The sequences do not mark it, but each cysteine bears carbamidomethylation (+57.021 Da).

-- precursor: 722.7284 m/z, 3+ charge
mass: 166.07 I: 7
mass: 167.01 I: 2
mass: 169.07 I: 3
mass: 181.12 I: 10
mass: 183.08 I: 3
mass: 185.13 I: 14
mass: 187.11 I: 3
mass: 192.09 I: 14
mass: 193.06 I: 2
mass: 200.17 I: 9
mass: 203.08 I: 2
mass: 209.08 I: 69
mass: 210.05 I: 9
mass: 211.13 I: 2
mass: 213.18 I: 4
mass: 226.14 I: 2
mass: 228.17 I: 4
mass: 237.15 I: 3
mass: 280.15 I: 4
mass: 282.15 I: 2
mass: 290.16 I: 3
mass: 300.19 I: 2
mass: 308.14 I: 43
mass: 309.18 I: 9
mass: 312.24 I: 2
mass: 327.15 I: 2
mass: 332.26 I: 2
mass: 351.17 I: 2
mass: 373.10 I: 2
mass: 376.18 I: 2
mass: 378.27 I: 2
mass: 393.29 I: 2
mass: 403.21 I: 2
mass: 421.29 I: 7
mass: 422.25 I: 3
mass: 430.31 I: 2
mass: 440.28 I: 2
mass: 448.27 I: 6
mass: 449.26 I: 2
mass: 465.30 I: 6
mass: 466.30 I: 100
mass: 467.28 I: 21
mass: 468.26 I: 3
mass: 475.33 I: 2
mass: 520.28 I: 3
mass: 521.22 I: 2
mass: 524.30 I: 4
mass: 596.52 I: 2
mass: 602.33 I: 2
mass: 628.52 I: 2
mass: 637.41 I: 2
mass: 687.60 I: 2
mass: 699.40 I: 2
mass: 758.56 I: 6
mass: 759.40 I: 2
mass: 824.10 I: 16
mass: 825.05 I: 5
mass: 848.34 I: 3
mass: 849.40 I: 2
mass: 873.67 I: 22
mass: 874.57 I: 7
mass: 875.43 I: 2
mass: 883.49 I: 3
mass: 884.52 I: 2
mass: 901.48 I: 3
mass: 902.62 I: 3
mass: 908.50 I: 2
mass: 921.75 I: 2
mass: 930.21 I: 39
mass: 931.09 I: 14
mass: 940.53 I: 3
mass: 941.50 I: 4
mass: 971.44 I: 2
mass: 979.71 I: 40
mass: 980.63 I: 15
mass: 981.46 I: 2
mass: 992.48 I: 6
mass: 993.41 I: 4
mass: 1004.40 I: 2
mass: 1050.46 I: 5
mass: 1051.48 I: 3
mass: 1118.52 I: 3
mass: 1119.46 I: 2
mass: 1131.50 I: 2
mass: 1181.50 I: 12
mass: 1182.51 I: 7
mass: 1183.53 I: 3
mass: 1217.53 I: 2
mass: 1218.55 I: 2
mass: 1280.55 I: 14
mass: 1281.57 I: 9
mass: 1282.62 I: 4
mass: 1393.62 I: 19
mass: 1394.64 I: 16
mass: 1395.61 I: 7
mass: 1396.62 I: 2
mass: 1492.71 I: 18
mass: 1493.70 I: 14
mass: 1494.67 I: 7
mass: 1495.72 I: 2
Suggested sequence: AHVIVMAATNR(+10.01)PNSIDPALR(+10.01) 0.99
Formula: C80[13C]12H156N22[15N]8O27S; Bond coverage: 8 of 19; Protein match: Transitional endoplasmic reticulum ATPase (VCP, P55072); Species: Homo sapiens; Neutral mass: 2165.163 Da
Labelled peaks: [(466.30, "y4"), (209.08, "b2"), (308.14, "b3"), (979.71, "y18^2"), (930.21, "y17^2"), (873.67, "y16^2"), (467.28, "y4 M+1"), (824.10, "y15^2"), (185.13, "y1"), (192.09, "b2-NH3"), (181.12, "a2"), (421.29, "b4"), (758.56, "y14^2"), (992.48, "y9"), (993.41, "y9 M+1"), (520.28, "b5"), (290.16, "b3-H2O"), (403.21, "b4-H2O"), (351.17, "y3-H2O")]

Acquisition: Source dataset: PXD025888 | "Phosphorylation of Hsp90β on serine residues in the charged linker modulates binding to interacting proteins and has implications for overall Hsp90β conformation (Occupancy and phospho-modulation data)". The biological source of the sample is Homo sapiens. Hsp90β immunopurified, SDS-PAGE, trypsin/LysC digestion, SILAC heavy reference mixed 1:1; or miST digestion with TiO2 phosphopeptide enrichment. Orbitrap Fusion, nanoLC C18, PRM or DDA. Instrument for these spectra: Orbitrap Fusion. Low-resolution MS/MS; allow 0.5 m/z on fragment masses.